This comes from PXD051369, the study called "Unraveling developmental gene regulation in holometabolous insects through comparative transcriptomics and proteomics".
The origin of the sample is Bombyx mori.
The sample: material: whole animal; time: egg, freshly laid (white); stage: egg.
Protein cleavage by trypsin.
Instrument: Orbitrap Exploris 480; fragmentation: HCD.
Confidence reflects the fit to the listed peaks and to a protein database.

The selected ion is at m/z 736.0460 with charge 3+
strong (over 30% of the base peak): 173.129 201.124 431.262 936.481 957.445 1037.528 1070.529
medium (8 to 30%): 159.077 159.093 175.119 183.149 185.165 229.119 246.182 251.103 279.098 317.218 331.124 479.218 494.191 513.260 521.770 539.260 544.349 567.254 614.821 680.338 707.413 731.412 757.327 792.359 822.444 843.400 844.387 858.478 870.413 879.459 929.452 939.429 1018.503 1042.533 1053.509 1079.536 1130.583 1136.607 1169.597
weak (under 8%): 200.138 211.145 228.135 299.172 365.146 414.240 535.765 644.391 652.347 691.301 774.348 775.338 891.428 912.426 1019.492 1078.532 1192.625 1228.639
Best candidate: SINDHLYNLVTGGDYINAVK, probability 99%
Explained intensity: 70% | Precursor neutral mass: 2205.116 Da
Peak identities:
159.08	int(TG)
173.13	a2
200.14	int(IN-CO)
201.12	b2
228.14	int(IN)
246.18	y2
251.10	int(DY-CO)
279.10	int(DY)
299.17	int(INA)
317.22	y3
331.12	int(TGGD)
414.24	y4-NH3
431.26	y4
535.77	b9²⁺
539.26	a5
544.35	y5
567.25	b5
652.35	a6
680.34	b6
707.41	y6
822.44	y7
843.40	b7
879.46	y8
929.45	a8
936.48	y9
939.43	b8-H2O
957.45	b8
1037.53	y10
1042.53	a9
1053.51	b9-NH3
1070.53	b9
1136.61	y11
1169.60	b10